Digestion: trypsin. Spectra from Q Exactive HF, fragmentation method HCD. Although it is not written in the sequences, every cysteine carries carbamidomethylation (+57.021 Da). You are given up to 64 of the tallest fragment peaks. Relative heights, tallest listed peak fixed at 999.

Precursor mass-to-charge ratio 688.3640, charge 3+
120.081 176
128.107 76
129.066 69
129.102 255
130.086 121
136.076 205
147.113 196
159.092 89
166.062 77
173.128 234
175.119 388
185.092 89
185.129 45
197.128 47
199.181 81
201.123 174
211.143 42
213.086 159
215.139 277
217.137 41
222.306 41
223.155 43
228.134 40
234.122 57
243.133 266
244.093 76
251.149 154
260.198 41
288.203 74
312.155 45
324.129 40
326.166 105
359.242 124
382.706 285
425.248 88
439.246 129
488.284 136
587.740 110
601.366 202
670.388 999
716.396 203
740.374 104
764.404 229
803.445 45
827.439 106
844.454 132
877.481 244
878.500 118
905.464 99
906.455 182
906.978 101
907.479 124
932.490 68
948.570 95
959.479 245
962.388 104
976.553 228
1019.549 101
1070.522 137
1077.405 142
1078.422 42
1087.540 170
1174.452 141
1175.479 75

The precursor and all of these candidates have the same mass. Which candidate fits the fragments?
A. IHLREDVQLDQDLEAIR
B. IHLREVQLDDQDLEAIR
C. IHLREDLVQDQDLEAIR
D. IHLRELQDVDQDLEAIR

C, peptide IHLREDLVQDQDLEAIR.

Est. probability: 99%
Matched peaks: 175.12 [y1]; 223.16 [a2]; 251.15 [b2]; 288.20 [y2]; 359.24 [y3]; 382.71 [b6^2]; 439.25 [b7^2]; 488.28 [y4]; 601.37 [y5]; 716.40 [y6]; 764.40 [b6]; 827.44 [y7-NH3]; 844.45 [y7]; 877.48 [b7]; 906.98 [y15^2]; 907.48 [y15^2 13C]; 959.48 [y8]; 976.55 [b8]; 1070.52 [y9-NH3]; 1087.54 [y9]